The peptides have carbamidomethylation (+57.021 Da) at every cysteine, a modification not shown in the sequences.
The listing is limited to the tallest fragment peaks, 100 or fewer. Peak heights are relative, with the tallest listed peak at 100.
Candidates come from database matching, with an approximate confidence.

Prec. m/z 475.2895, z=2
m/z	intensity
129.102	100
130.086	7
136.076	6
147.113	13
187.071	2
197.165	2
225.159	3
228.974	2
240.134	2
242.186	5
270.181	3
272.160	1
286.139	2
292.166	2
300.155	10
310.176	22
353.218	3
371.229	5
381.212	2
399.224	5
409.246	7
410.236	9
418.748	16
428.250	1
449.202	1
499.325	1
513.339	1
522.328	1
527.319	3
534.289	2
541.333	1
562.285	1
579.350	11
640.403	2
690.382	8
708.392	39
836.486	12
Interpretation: LKEGIVYK (prob. 99%)
Mods: none | Intensity explained: 93% | Bond coverage: 7 of 7 | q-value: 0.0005 | Observed mass: 948.564 Da | Residues the ladder does not order: none
Peak labels: 129.102 = y1-H2O | 708.392 = y6 | 310.176 = y2 | 418.748 = y7(2+) | 147.113 = y1 | 836.486 = y7 | 579.350 = y5 | 300.155 = int EGI | 410.236 = b4-H2O | 690.382 = y6-H2O | 130.086 = y1-NH3 | 409.246 = y3 | 136.076 = imm(Y) | 242.186 = b2 | 371.229 = b3 | 399.224 = int EGIV | 270.181 = int GIV | 225.159 = b2-NH3 | 353.218 = b3-H2O | 292.166 = y2-H2O | 187.071 = int EG | 640.403 = b6 | 428.250 = b4 | 522.328 = y4 | 541.333 = b5 | 513.339 = a5

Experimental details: The protease used was trypsin. The mass spectrometer used was Orbitrap Exploris 480, with HCD as the fragmentation method.